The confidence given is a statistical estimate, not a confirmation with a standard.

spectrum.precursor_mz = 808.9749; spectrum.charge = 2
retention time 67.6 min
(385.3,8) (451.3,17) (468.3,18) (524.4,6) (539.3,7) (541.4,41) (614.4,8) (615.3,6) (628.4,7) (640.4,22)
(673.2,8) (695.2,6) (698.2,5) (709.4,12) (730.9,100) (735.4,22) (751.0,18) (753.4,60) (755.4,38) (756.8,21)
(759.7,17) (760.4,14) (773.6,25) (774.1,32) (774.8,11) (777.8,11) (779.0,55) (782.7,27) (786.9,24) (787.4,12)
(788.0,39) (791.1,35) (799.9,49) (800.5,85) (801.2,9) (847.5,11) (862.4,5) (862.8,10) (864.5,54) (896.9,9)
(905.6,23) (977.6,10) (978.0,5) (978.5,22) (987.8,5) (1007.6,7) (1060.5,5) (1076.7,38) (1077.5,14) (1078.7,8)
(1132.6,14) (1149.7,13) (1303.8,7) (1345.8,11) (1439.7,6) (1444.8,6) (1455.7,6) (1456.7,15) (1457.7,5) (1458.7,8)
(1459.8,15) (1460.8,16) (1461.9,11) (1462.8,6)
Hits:
1) (tmtpro)-YATLPPELRPR: 0.65
2) (tmtpro)-YATIPPELRPR: 0.30
The sequence fits with Ile and with Leu.
Neutral mass: 1615.935 Da
Peak labels for the leading candidate: 541.4: y4 | 864.5: y7 | 977.6: y8 | 1149.7: y10 | 468.3: b1 | 539.3: b2 | 640.4: b3 | 753.4: b4 | 1076.7: b7 | 1345.8: b9 | 524.4: y4-NH3 | 847.5: y7-NH3 | 1060.5: y9-H2O | 1132.6: y10-NH3 | 735.4: b4-H2O | 799.9: parent-H2O(2+)

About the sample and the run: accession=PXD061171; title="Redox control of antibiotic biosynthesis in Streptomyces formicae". The sample was prepared from Streptomyces formicae. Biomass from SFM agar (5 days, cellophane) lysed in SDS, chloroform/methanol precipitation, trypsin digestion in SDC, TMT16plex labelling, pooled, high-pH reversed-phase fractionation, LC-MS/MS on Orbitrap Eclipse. Recorded for this sample: material: whole-cell biomass; medium: SFM agar; time: 5 days growth. Enzyme: trypsin. Instrument: Orbitrap Eclipse (fragmentation by CID). Fragment m/z values are accurate only to about 0.5.